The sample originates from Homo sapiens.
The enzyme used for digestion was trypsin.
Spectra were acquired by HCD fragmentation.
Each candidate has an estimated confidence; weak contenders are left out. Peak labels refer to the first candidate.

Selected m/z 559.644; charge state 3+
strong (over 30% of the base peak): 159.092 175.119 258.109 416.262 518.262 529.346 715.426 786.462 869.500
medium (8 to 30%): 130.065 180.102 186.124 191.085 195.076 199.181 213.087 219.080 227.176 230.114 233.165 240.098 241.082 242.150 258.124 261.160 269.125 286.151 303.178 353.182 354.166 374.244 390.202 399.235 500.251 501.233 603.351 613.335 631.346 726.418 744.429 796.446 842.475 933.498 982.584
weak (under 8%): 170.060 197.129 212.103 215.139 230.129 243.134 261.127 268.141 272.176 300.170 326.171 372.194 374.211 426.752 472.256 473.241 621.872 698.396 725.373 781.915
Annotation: 175.12 y1 +R; 303.18 y2 +Q; 416.26 y3 +L; 529.35 y4 +L; 715.43 y5 +W; 786.46 y6 +A; 933.50 y7 +M[Oxidation]; 258.11 b2 +QE; 518.26 b4 +LF; 631.35 b5 +L; 744.43 b6 +I; 286.15 y2-17; 399.24 y3-17; 698.40 y5-17; 869.50 y7-64; 982.58 y8-64; 240.10 b2-18; 241.08 b2-17; 353.18 b3-18; 354.17 b3-17; 500.25 b4-18; 501.23 b4-17; 613.34 b5-18; 726.42 b6-18; 230.11 a2; 603.35 a5; 191.09 internal M[Oxidation]A-28; 199.18 internal LI-28; 215.14 internal EL-28; 219.08 internal M[Oxidation]A; 227.18 internal LI; 230.13 internal AW-28; 233.17 internal LF-28; 242.15 internal LQ; 243.13 internal EL; 258.12 internal AW; 261.13 internal IM[Oxidation]; 261.16 internal LF; 272.18 internal WL-28; 300.17 internal WL; 372.19 internal ELF-18; 374.21 internal LIM[Oxidation]; 374.24 internal LFL; 390.20 internal ELF; 159.09 W immonium
Proposed sequence: QELFLIM[Oxidation]AWLLQR
Assignment confidence: 0.99
Competing matches: none found
Chemical formula: C79H125N19O19S; Intensity explained: 87%; Bond coverage: 10 of 12; Source protein: Steroid 17-alpha-hydroxylase/17,20 lyase (CYP17A1, P05093); Residues: 450-462; Precursor neutral mass: 1675.910 Da